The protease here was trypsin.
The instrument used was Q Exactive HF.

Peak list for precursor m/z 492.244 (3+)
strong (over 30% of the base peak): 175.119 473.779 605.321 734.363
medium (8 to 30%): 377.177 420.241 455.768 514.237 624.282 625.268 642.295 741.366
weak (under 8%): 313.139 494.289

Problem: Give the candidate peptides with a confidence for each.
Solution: [TMTpro]-DGQEVQHSDR
Certainty: 99%
Alternative assignments: none close

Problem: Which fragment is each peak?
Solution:
175.119  y1
313.139  y5-NH3 2+
377.177  y3
420.241  b1
514.237  y4
605.321  b3
624.282  y5-H2O
625.268  y5-NH3
642.295  y5
734.363  b4
741.366  y6

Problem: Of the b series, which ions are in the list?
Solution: b1, b3 and b4.